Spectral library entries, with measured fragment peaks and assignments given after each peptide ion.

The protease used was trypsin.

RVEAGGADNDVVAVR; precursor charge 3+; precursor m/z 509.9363
[444.293, 999](y4) [175.119, 573](y1) [136.076, 417] [570.300, 412](b6) [345.223, 358](y3) [985.432, 352](b10) [543.363, 301](y5) [185.165, 298] [689.366, 274] [641.341, 247](b7)
[756.360, 238](b8) [159.076, 187](internal-AD-CO) [618.314, 173] [613.339, 173](a7) [183.149, 173] [272.171, 172] [193.098, 160] [208.953, 160] [658.386, 155](y6) [171.113, 151](internal-VA)
[230.077, 132](internal-DN) [274.187, 131](y2) [385.219, 127](b3) [131.081, 124] [802.442, 123] [127.087, 121] [129.103, 117] [706.848, 115] [706.344, 113] [456.254, 104](b4)
[277.119, 99] [120.081, 96](b2-NH3++) [968.406, 95](b10-NH3) [778.385, 94] [171.150, 92] [547.284, 92] [409.230, 89] [466.250, 87] [187.071, 87](internal-AD) [336.901, 82]
[513.275, 80](b5) [671.331, 78] [201.124, 78] [320.920, 76] [199.181, 75] [210.951, 72] [158.092, 72](y1-NH3) [313.114, 69] [270.182, 66](internal-VVA) [406.461, 64]
[670.825, 63] [470.255, 63] [870.431, 62](y8-NH3) [129.066, 62](internal-AG) [157.134, 61] [159.090, 61] [610.766, 60] [345.106, 59](internal-DND) [444.354, 59] [214.120, 58]
[719.376, 58] [328.198, 57](y3-NH3) [541.284, 56] [257.162, 56](y2-NH3)
Reliability: 99%

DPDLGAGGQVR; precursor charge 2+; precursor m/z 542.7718
[328.114, 999](b3) [644.348, 971](y7) [175.119, 698](y1) [213.087, 515](b2) [645.342, 348] [120.081, 346] [185.092, 339](a2) [601.376, 311] [136.076, 274] [129.102, 273]
[587.316, 254] [127.086, 241] [516.288, 241](y5) [757.431, 224](y8) [249.124, 219] [385.831, 218] [173.128, 200] [183.149, 193] [369.033, 185] [729.435, 169]
[445.284, 168] [261.986, 161] [310.105, 159](b3-H2O) [872.446, 158] [159.076, 158] [317.974, 157] [272.173, 156] [241.835, 154] [694.575, 150] [743.413, 150]
[829.840, 150] [231.097, 148] [362.001, 148] [315.992, 139] [512.730, 139] [387.819, 137] [147.112, 136] [133.994, 127] [130.087, 123] [154.084, 121]
Reliability: 99%

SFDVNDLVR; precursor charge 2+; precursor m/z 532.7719
[207.113, 999](a2) [120.081, 495](imm(F)) [830.437, 421](y7) [251.067, 353] [133.086, 249] [715.408, 240](y6) [616.341, 228](y5) [387.271, 221](y3) [175.119, 206](y1) [350.135, 172](b3)
[235.107, 158](b2) [136.075, 147] [442.268, 122] [173.129, 112] [429.038, 111] [183.113, 108] [488.053, 104] [177.112, 100] [153.055, 99] [201.124, 98]
[187.109, 98] [155.070, 90] [303.144, 83] [502.301, 79](y4) [674.391, 78] [377.145, 77] [162.091, 77] [366.052, 76] [225.044, 75] [179.091, 70]
[299.142, 67] [254.024, 65] [362.097, 64] [333.343, 62] [172.133, 60] [231.326, 60] [264.034, 60] [496.281, 59] [155.118, 58] [587.419, 58]
[146.950, 57] [196.221, 57] [245.736, 52] [151.647, 51]
Reliability: 99%

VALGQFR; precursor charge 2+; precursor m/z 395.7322
[377.172, 999] [620.350, 172](y5) [507.267, 151](y4) [143.118, 129](a2) [136.076, 118] [691.388, 100](y6) [175.119, 94](y1) [120.081, 89](imm(F)) [244.213, 88] [171.113, 82](b2)
[251.068, 74] [305.160, 34](y2-NH3) [438.745, 34] [322.187, 32](y2) [158.092, 30](y1-NH3) [157.134, 24] [316.904, 22] [129.102, 22] [263.942, 22] [245.931, 21]
[127.087, 17] [233.057, 17] [637.365, 17] [450.245, 16](y3) [299.171, 16](internal-LGQ) [488.213, 15] [186.087, 13] [169.133, 13] [173.128, 12] [490.241, 12](y4-NH3)
[423.232, 12] [536.318, 12] [185.128, 12] [548.283, 12] [317.055, 11] [187.144, 11] [433.219, 11](y3-NH3) [231.112, 10] [475.238, 10] [603.323, 10](y5-NH3)
Reliability: 99%

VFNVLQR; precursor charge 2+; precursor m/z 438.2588
[120.081, 999](imm(F)) [629.373, 804](y5) [283.942, 763] [187.960, 578] [189.956, 544] [219.149, 539](a2) [175.119, 426](y1) [776.441, 282](y6) [416.261, 222](y3) [515.330, 203](y4)
[251.068, 149] [265.931, 138] [247.144, 137](b2) [612.346, 134](y5-NH3) [286.151, 122](y2-NH3) [303.178, 121](y2) [169.949, 112] [343.945, 106] [188.070, 105] [136.076, 104]
[262.119, 99](internal-FN) [187.144, 90] [249.959, 81] [186.124, 80](internal-NV-CO) [361.186, 79](b3) [281.946, 78] [547.298, 73] [214.118, 71](internal-NV) [759.414, 71](y6-NH3) [263.936, 70]
[364.209, 62] [399.232, 56](y3-NH3) [129.102, 55] [159.076, 54] [377.928, 50] [242.150, 45](internal-LQ) [193.097, 43] [323.089, 40] [359.917, 39] [158.092, 38](y1-NH3)
[501.314, 38] [269.124, 38] [127.086, 37] [382.208, 34] [689.372, 32] [327.203, 31](internal-NVL) [545.342, 31] [419.184, 31] [159.092, 30] [640.343, 30]
[199.180, 30] [658.422, 30] [185.964, 29] [268.139, 28] [185.165, 28] [170.957, 28] [152.947, 27] [316.166, 27] [199.107, 27] [648.359, 26]
[324.947, 26] [631.362, 25] [288.203, 25] [167.954, 23]
Reliability: 99%

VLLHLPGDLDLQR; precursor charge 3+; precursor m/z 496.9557
[251.150, 999](internal-LH) [531.288, 926](y4) [416.261, 810](y3) [364.234, 780](internal-LLH) [913.473, 767](y8) [175.119, 654](y1) [185.165, 563](a2) [136.076, 551] [120.081, 544] [489.277, 409]
[463.303, 359](b4) [131.085, 343] [576.384, 342](b5) [223.155, 341](internal-LH-CO) [201.124, 336](internal-DL-CO) [303.178, 291](y2) [644.371, 291](y5) [816.413, 225](y7) [319.172, 214] [251.068, 208]
[213.160, 206](b2) [193.097, 201] [234.123, 185] [270.887, 177] [879.388, 168] [229.119, 166](internal-DL) [286.151, 161](y2-NH3) [435.307, 156](a4) [1026.561, 152](y9) [147.080, 150]
[477.317, 141](internal-LLHL) [845.487, 140](b8) [270.108, 132](internal-PGD) [548.393, 126](a5) [393.139, 125] [233.058, 124] [746.421, 114] [158.092, 114](y1-NH3) [166.062, 113] [303.018, 112]
[895.467, 111](y8-H2O) [896.457, 105] [176.143, 105] [143.118, 102] [759.398, 101](y6) [130.065, 97] [345.091, 97] [457.240, 94](y8++) [633.338, 92] [171.113, 91]
[199.180, 88] [187.144, 87] [392.227, 83] [290.045, 82] [279.135, 80] [817.427, 76] [479.166, 76] [155.081, 75](internal-PG) [159.092, 75] [383.192, 74](internal-LPGD)
[129.102, 74] [127.086, 72](internal-PG-CO) [177.031, 69] [178.134, 69]
Reliability: 99%